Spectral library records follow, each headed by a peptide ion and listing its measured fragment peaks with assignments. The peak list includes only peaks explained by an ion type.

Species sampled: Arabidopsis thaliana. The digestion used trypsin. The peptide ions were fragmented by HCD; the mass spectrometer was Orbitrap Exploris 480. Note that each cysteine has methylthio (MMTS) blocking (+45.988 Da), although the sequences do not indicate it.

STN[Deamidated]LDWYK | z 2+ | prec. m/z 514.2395
(129.1026,53) y1-H2O; (130.0866,32) y1-NH3; (136.0760,100) imm. Y; (147.1133,51) y1; (159.0921,58) imm. W;
(161.0925,73) a2; (171.0768,44) b2-H2O; (189.0877,45) b2; (199.0719,6) internal TN[Deamidated]-H2O; (201.1241,21) internal N[Deamidated]L-CO;
(217.0824,11) internal TN[Deamidated]; (229.1191,10) internal N[Deamidated]L; (274.1191,8) internal DW-CO; (286.1045,21) b3-H2O; (302.1153,15) internal DW;
(304.1151,11) b3; (310.1767,42) y2; (344.1460,30) internal N[Deamidated]LD; (415.1983,7) internal LDW; (496.2568,36) y3;
(530.2264,7) internal N[Deamidated]LDW; (611.2843,37) y4; (724.3668,49) y5; (839.3954,84) y6; (940.4446,7) y7
Assignment confidence: confident